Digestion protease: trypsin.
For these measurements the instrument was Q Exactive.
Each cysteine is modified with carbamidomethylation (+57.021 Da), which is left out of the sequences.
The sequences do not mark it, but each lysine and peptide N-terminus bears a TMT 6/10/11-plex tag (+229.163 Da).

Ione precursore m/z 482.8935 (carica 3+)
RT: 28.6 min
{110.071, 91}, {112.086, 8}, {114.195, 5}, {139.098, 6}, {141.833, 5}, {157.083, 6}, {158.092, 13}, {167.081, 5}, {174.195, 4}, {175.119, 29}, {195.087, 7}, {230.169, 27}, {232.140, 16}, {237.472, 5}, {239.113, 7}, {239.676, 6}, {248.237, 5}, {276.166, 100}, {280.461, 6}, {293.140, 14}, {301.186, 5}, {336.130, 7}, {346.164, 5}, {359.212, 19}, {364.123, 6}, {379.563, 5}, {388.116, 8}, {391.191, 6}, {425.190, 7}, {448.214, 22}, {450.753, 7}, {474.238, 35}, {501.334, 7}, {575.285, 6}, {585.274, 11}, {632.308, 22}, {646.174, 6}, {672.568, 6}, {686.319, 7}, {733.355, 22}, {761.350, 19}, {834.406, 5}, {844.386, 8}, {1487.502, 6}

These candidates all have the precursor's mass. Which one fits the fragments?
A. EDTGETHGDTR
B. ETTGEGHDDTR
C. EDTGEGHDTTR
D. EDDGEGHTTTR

A fits best. Matched b and y ion counts: 12 for A, 4 for B, 8 for C and 4 for D.

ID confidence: 99%
Fragment matches:
* 175.12 = y1 +R
* 276.17 = y2 +T
* 391.19 = y3 +D
* 448.21 = y4 +G
* 585.27 = y5 +H
* 293.14 = y5^2
* 686.32 = y6 +T
* 359.21 = b1 +E
* 474.24 = b2 +D
* 575.29 = b3 +T
* 632.31 = b4 +G
* 761.35 = b5 +E
* 158.09 = y1-17
* 844.39 = b6-18
* 733.36 = a5
* 195.09 = int(HG)
* 239.11 = int(TH)
* 110.07 = imm. H
* 112.09 = imm. R-17
* 230.17 = whole tag